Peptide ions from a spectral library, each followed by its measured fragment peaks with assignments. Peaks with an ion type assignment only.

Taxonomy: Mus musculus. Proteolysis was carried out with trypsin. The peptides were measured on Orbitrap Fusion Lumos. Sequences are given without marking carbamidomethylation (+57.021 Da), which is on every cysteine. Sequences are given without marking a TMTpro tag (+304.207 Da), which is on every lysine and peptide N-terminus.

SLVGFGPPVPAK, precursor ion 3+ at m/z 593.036
120.081|45% [F immonium]
141.103|6% [int PA-28]
155.082|13% [int GP]
167.119|4% [int PP-28]
169.098|4% [int PA]
169.134|13% [int PV-28]
177.102|6% [int GF-28]
195.113|7% [int PP]
197.129|4% [int PV]
205.098|6% [int GF]
252.136|10% [int GPP]
262.121|4% [int GFG]
294.182|7% [int PPV]
305.217|7% [tag ion]
310.210|20% [y3^2]
351.204|3% [int GPPV]
364.256|2% [a1]
392.248|20% [b1]
451.322|38% [y1]
456.797|7% [y6^2]
477.335|14% [a2]
487.323|5% [b2-18]
505.333|31% [b2]
522.359|29% [y2]
576.404|6% [a3]
604.402|31% [b3]
619.413|100% [y3]
661.424|65% [b4]
718.487|5% [y4]
780.497|14% [a5]
808.490|20% [b5]
815.528|7% [y5]
847.507|2% [b6-18]
865.514|83% [b6]
P(correct): 99%

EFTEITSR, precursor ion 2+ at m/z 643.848
102.056|10% [E immonium]
112.088|19% [R-17 immonium]
120.081|37% [F immonium]
158.093|18% [y1-17]
175.120|100% [y1]
262.152|7% [y2]
363.202|8% [y3]
434.261|14% [b1]
476.286|18% [y4]
581.327|8% [b2]
682.373|7% [b3]
811.416|37% [b4]
853.441|25% [y7]
924.507|10% [b5]
1112.578|9% [b7]
P(correct): 90%

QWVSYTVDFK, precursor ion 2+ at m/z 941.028
120.082|4% [F immonium]
136.077|5% [Y immonium]
305.216|33% [tag ion]
405.281|25% [a1]
433.275|100% [b1]
451.321|37% [y1]
591.360|37% [a2]
598.389|65% [y2]
619.356|64% [b2]
690.423|21% [a3]
713.415|28% [y3]
718.420|51% [b3]
787.445|13% [b4-18]
805.455|32% [b4]
812.486|14% [y4]
913.543|13% [y5]
968.520|13% [b5]
1051.563|8% [b6-18]
1069.563|19% [b6]
1150.619|7% [b7-18]
1163.641|22% [y7]
1168.637|5% [b7]
1262.698|6% [y8]
1283.660|17% [b8]
1448.781|7% [y9]
P(correct): 99%